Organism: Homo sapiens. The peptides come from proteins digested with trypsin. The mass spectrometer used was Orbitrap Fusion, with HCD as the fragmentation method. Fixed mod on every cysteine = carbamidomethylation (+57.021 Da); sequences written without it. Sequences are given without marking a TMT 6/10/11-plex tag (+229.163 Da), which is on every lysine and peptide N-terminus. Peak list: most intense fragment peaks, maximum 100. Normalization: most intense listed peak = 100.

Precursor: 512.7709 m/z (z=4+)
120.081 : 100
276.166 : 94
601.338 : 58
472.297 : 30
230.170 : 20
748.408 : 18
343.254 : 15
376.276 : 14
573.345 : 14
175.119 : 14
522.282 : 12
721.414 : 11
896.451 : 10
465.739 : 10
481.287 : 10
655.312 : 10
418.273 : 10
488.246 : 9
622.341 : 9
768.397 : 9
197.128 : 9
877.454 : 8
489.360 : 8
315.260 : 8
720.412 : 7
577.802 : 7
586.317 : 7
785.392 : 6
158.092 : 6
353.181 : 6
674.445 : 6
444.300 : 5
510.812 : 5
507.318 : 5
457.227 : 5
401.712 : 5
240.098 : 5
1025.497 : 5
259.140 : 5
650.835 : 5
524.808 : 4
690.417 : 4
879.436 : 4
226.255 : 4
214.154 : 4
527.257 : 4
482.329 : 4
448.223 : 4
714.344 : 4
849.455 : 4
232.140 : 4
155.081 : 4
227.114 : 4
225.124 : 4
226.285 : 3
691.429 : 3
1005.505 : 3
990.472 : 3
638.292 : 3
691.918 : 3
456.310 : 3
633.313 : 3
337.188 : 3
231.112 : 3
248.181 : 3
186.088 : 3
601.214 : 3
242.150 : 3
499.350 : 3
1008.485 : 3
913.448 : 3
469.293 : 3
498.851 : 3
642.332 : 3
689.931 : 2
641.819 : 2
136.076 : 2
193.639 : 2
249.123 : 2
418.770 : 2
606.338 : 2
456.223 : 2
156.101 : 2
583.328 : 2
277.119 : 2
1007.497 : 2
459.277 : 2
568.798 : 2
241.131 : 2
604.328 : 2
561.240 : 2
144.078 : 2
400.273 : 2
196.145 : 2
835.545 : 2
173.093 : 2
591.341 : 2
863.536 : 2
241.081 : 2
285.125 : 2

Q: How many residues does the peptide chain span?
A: A total of 15 residues.

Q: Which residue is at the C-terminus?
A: R, arginine.

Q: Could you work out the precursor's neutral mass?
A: Evaluating 4 × (m/z − 1.00728) gives 2047.054 Da.

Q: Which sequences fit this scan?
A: IEEFEQLQASRPDTR
Conf.: 99%

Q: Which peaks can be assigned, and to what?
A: 175.119 = y(1); 276.166 = y(2); 488.246 = y(4); 401.712 = y(7)(2+); 465.739 = y(8)(2+); 522.282 = y(9)(2+); 586.317 = y(10)(2+); 650.835 = y(11)(2+); 343.254 = b(1); 472.297 = b(2); 601.338 = b(3); 748.408 = b(4); 877.454 = b(5); 1005.505 = b(6); 158.092 = y(1)-17; 259.140 = y(2)-17; 714.344 = y(6)-17; 785.392 = y(7)-17; 913.448 = y(8)-17; 457.227 = y(8)-17(2+); 577.802 = y(10)-17(2+); 583.328 = b(3)-18; 315.260 = a(1); 444.300 = a(2); 573.345 = a(3); 720.412 = a(4); 849.455 = a(5); 214.154 = internal-QL-28; 242.150 = internal-QL; 249.123 = internal-EF-28; 277.119 = internal-EF; 456.223 = internal-SRPD; 120.081 = imm F; 230.170 = intact tag

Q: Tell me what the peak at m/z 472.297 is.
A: Peak m/z 472.297 -> b(2): the first 2 residues (IE), charge 1+.